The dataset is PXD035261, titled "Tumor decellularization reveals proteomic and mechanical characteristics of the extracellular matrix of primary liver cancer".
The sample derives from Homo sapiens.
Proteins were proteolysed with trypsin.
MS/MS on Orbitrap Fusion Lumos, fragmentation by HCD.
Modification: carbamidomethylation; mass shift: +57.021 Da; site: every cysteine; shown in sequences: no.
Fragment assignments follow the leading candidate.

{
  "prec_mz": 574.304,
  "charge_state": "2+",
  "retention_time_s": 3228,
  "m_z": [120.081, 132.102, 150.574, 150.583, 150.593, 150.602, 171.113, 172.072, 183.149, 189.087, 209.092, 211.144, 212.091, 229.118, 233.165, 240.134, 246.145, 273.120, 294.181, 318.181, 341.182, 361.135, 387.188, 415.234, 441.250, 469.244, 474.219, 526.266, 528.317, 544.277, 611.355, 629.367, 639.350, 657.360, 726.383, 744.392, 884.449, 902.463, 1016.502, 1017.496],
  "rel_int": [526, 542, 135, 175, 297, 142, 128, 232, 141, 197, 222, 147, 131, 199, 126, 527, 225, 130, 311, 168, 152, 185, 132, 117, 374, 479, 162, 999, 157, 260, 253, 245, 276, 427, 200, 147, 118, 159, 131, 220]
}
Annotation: y1 132.102 | y2 246.145 | b5 544.277 | b6 657.360 | b7 744.392 | b9 902.463 | b10 1016.502 | y2-17 229.118 | y4-17 387.188 | y5-17 474.219 | b2-18 209.092 | b4-18 469.244 | b5-18 526.266 | b6-18 639.350 | b7-18 726.383 | b9-18 884.449 | a6 629.367 | internal GI 171.113 | internal GN 172.072 | internal PL-28 183.149 | internal ST 189.087 | internal PL 211.144 | internal TGN 273.120 | internal LFG 318.181 | internal PLFG 415.234 | internal PLFGI 528.317 | F immonium 120.081
Top hit: EPLFGISTGNL (prob. 99%)
Formula: C52H82N12O17
Monoisotopic mass: 1146.5921 Da
Specificity: one end was not made by the enzyme
Stretches of unproven order: E1-G5, T8-G9